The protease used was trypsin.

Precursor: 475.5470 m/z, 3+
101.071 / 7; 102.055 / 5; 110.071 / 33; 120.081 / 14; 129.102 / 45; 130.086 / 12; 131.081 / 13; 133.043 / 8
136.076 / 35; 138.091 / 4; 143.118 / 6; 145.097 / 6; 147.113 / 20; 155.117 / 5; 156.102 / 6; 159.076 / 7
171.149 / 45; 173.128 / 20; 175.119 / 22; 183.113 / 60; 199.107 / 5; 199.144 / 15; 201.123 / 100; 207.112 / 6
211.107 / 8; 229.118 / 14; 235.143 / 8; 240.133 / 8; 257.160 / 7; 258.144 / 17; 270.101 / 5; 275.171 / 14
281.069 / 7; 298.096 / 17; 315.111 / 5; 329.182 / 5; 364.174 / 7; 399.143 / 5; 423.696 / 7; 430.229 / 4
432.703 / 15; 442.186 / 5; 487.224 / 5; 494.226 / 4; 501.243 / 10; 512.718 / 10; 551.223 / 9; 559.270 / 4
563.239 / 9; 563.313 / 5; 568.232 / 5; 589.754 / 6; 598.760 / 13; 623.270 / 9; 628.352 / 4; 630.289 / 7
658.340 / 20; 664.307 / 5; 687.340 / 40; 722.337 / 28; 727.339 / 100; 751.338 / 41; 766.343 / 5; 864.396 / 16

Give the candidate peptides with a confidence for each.
EVATC(cam)HPEYYR
Assignment confidence: 0.99
Competing matches: none in contention

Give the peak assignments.
102.06 a1, 110.07 H immonium, 133.04 C(cam) immonium, 136.08 Y immonium, 175.12 y1, 201.12 a2, 211.11 b2-H2O, 229.12 b2, 270.10 int. C(cam)H-CO, 298.10 int. C(cam)H, 364.17 y5^2, 399.14 int. TC(cam)H, 423.70 y6-H2O^2, 432.70 y6^2, 501.24 y3, 512.72 y7^2, 563.24 y8^2, 589.75 y9-H2O^2, 598.76 y9^2, 630.29 y4, 727.34 y5, 864.40 y6

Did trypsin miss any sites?
Missed sites: 0.